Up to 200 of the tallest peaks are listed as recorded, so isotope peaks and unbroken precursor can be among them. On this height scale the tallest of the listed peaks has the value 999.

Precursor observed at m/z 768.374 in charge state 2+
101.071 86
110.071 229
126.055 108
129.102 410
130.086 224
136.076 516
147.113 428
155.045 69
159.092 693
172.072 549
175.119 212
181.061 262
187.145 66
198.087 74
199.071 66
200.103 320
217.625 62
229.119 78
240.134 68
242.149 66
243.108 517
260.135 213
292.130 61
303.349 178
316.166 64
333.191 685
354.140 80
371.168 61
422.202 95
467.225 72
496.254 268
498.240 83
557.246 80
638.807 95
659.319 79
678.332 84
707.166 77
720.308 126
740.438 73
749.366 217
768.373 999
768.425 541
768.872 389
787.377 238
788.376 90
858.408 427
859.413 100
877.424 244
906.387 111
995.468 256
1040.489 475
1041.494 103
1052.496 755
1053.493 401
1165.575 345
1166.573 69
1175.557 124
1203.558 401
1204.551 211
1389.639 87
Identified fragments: 147.113 -> y1, 333.191 -> y2, 496.254 -> y3, 659.319 -> y4, 787.377 -> y6, 858.408 -> y7, 995.468 -> y8, 498.240 -> y8^2+, 1052.496 -> y9, 1165.575 -> y10, 172.072 -> b2, 243.108 -> b3, 371.168 -> b4, 678.332 -> b7, 749.366 -> b8, 877.424 -> b10, 1040.489 -> b11, 1203.558 -> b12, 1389.639 -> b13, 129.102 -> y1-H2O, 130.086 -> y1-NH3, 316.166 -> y2-NH3, 638.807 -> y11-NH3^2+, 155.045 -> b2-NH3, 354.140 -> b4-NH3, 467.225 -> b5-NH3, 1175.557 -> a12, 768.373 -> precursor^2+, 200.103 -> internal AQ, 242.149 -> internal QL, 292.130 -> internal GAY, 101.071 -> Imm-Q, 110.071 -> Imm-H, 136.076 -> Imm-Y, 159.092 -> Imm-W, 768.872 -> precursor^2+ isotope, 788.376 -> y6 isotope, 859.413 -> y7 isotope, 1041.494 -> b11 isotope, 1053.493 -> y9 isotope, 1166.573 -> y10 isotope, 1204.551 -> b12 isotope
Leading candidate: GNAQLGHAGAYYWK (confidence 99%)
Mods: none
Elemental formula: C71H98N20O19
Theoretical neutral mass: 1534.7317 Da
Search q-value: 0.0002
Measured neutral mass: 1534.733 Da

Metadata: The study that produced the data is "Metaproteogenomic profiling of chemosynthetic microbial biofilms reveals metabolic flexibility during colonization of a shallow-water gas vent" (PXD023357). Conditions of this sample: organism: microbial mat metagenome (Epsilon- and Gammaproteobacteria); material: filamentous microbial biofilm; setting: shallow-water marine gas vent, about 3 m depth; extract: total protein, Laemmli buffer and urea, in-gel trypsin digest; method: label-free nanoLC-MS/MS, C18, Q Exactive HF, data-dependent acquisition. Peptides were generated by digestion with trypsin.